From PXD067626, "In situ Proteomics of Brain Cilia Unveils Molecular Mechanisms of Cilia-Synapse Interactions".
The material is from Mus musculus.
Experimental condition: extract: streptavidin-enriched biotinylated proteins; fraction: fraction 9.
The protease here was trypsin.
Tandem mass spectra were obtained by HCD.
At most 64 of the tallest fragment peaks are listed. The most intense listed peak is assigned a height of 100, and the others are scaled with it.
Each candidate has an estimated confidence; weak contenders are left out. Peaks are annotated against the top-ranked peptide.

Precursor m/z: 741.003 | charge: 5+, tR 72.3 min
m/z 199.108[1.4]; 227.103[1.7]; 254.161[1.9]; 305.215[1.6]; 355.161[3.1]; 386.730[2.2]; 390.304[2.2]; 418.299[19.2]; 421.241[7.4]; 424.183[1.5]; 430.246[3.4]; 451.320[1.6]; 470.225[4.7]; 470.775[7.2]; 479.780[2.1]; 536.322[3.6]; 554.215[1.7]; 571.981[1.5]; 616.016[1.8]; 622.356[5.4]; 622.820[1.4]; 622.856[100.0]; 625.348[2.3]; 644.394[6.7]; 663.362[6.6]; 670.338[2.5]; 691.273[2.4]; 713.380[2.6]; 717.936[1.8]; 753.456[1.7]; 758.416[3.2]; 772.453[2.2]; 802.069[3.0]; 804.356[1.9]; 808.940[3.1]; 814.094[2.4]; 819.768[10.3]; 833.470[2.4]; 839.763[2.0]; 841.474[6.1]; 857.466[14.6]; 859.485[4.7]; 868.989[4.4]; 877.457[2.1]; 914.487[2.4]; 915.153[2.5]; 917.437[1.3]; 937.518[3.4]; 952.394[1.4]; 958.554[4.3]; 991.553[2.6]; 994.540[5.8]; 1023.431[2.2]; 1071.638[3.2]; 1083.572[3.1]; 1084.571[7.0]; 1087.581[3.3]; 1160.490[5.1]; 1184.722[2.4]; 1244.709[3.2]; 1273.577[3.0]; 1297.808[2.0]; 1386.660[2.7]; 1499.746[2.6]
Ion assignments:
ion	m/z
y1 +K(tmtpro)	451.320
y5	991.553
y7 +PR	1244.709
y7++	622.856
y10++ +GVD	758.416
y11++ +T	808.940
y12++ +P	857.466
y12+++	571.981
y13++ +N	914.487
y18+++	802.069
y19+++ +L	839.763
y20+++ +L	877.457
y21+++ +L	915.153
b1 +(tmtpro)-I	418.299
b3 +PE	644.394
b4 +Q	772.453
b5 +S	859.485
b6 +V	958.554
b7 +L	1071.638
b8 +L	1184.722
b9 +L	1297.808
b10++ +H	717.936
b11++ +A	753.456
b12++ +C(cam)	833.470
b13++ +A	868.989
b14++ +H	937.518
b14+++	625.348
b15++ +N	994.540
b15+++	663.362
b20+++	819.768
b5-H2O	841.474
a1	390.304
internal PT	199.108
internal PE	227.103
internal PR	254.161
internal PEQ	355.161
internal PTGVD	470.225
tag ion	305.215
Interpretation: (tmtpro)-IPEQSVLLLHAC(cam)AHNPTGVDPRPEQWK(tmtpro) [99%]
Formula: C153[13C]14H264N42[15N]4O46S
Theoretical neutral mass: 3699.9805 Da
Bond coverage: 19 of 26
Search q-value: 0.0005
Protein match: Aspartate aminotransferase, mitochondrial (Got2, P05202)
Species: Mus musculus
Stretches of unproven order: P2-E3, G18-D20, P21-R22, P23-W26